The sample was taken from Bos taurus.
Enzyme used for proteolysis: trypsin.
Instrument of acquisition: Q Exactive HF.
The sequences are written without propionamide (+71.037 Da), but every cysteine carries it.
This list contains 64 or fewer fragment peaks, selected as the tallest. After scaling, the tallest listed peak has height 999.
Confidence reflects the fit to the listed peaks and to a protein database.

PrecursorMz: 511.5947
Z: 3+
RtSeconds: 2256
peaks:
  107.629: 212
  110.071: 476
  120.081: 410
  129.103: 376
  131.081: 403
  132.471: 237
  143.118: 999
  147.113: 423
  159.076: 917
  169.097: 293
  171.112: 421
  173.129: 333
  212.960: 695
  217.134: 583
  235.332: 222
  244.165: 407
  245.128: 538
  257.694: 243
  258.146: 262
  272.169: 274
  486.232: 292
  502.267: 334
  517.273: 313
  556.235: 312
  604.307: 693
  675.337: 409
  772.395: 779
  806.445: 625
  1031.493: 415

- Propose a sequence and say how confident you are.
  SAVPFTASPASSSAPR
P(correct): 99%

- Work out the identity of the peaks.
  120.081: immonium F
131.081: a2
143.118: internal AV-CO
159.076: b2
169.097: internal PA
171.112: internal AV
217.134: internal PF-CO
245.128: internal PF
258.146: b3
272.169: y2
502.267: b5
517.273: y5
604.307: y6
675.337: y7
772.395: y8
1031.493: y11

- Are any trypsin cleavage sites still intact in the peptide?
  Zero missed sites.

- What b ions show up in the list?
  b2, b3 and b5.

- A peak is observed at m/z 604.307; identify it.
  The ion y6 gives the peak at m/z 604.307; it corresponds to the last 6 residues (SSSAPR), charge 1+.

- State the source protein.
  PDZ and LIM domain 1 (PDLIM1, A6H7E3), residues 123 to 138.